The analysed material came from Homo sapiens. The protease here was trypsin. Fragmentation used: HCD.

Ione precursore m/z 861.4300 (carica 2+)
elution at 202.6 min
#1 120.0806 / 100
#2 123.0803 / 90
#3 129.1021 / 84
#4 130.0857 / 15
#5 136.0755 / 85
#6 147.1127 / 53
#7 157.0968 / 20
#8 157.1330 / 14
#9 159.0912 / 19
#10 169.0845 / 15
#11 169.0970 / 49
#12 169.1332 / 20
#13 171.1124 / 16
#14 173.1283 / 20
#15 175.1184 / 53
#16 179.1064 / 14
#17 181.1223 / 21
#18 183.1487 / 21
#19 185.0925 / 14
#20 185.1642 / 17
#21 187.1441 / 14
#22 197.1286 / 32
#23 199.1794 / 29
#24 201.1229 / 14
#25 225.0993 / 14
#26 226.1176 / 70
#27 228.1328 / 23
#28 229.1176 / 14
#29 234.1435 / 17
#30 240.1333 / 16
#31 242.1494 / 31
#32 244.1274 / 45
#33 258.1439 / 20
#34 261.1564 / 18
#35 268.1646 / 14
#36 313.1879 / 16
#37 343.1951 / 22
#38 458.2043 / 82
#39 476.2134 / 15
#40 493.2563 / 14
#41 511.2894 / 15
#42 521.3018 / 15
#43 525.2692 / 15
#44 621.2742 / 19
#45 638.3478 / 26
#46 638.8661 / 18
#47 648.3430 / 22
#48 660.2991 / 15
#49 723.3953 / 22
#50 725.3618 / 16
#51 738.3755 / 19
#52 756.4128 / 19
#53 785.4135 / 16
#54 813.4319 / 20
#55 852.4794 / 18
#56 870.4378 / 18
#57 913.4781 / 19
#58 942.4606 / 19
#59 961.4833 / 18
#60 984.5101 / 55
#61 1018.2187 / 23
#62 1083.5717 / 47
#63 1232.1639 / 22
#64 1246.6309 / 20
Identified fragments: immonium F = 120.0806; y1-H2O = 129.1021; y1-NH3 = 130.0857; immonium Y = 136.0755; y1 = 147.1127; b2-H2O = 226.1176; y2 = 234.1435; b2 = 244.1274; b4-H2O = 458.2043; b4 = 476.2134; y4 = 525.2692; b5-H2O = 621.2742; y5 = 638.3478; y6 = 785.4135; y7 = 913.4781; y8 = 984.5101; y9 = 1083.5717; y10 = 1246.6309
Plausible peptides:
1. (carb)-SIMTYVAQFLQYSK (confidence 0.99)
Modified residues: carbamylation on the N-terminus | Molecular formula: C79H120N18O23S | Theoretical neutral mass: 1720.8494 Da | Precursor mass error: -2.3 ppm | Bond coverage: 10 of 13 | Protein: Nesprin-2 (SYNE2, Q8WXH0) | Residues whose order the peaks leave open: S1-I2, M3-T4, Q11-Y12